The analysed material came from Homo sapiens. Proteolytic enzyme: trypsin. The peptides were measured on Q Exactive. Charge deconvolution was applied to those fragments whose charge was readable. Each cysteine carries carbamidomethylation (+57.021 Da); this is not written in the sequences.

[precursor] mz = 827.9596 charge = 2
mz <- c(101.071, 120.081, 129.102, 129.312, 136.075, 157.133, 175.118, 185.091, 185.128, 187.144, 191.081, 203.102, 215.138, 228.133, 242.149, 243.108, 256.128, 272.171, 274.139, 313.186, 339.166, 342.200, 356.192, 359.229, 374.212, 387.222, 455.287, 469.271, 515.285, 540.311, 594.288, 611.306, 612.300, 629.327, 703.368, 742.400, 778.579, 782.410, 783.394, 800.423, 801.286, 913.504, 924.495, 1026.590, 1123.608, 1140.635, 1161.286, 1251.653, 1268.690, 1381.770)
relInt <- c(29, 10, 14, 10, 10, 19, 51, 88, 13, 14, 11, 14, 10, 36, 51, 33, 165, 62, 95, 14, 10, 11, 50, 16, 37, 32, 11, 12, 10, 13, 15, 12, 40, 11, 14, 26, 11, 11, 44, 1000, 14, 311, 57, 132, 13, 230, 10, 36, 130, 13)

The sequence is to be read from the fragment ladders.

The uncharged mass of the precursor at m/z 827.9596 (2+) is 1653.905 Da.

We read the y series from the C-terminus, starting from water plus a proton (19.018):
y1 175.118: +156.100 = R
y3 374.212: +199.094 = a gap that may be A + Q (this step gives no order)
y ion 703.368: +329.156 = a gap (residues unknown)
y ion 800.423: +97.055 = P
y ion 913.504: +113.081 = L/I
y ion 1026.590: +113.086 = L/I
y ion 1140.635: +114.045 = N
y ion 1268.690: +128.055 = Q
y ion 1381.770: +113.080 = L/I
Remainder from the last y ion to MH+: 273.14 = a gap (residues unknown)

We read the b series from the N-terminus, starting from a proton (1.007):
b2 203.102: +202.095 = a gap that may be A + M, or T + T (this step gives no order)
b3 274.139: +71.037 = A
b4 387.222: +113.083 = L/I
b5 515.285: +128.063 = Q
b6 629.327: +114.042 = N
b7 742.400: +113.073 = L/I

These singly charged ions give only part of the sequence: [202.095 Da]ALQNLLP[329.156 Da][199.094 Da]R. I and L are not distinguished.

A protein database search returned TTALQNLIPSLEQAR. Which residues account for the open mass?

The gap of 202.095 is TT, calculated 202.095.
The gap of 329.156 is SLE, calculated 329.159.
The gap of 199.094 is QA, calculated 199.096.
The peptide's calculated mass is 1653.905 Da.

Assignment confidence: 99%
Assigned peaks: y7 = 800.423, y8 = 913.504, y10 = 1140.635, b3-H2O = 256.128, y9 = 1026.590, y11 = 1268.690, b3 = 274.139, b2-H2O = 185.091, y1 = 175.118, internal-LQ = 242.149, internal-LQN = 356.192, y7-NH3 = 783.394, b6-NH3 = 612.300, y3 = 374.212, y11-NH3 = 1251.653, internal-NL = 228.133, internal-QN = 243.108, b4 = 387.222, immonium Q = 101.071, b7 = 742.400, internal-AL-CO = 157.133, a4 = 359.229, b2 = 203.102, internal-ALQ = 313.186, y6 = 703.368, y12 = 1381.770, y10-NH3 = 1123.608, internal-AL = 185.128, internal-LQNL = 469.271, b6-H2O = 611.306, b6 = 629.327, y7-H2O = 782.410, b5 = 515.285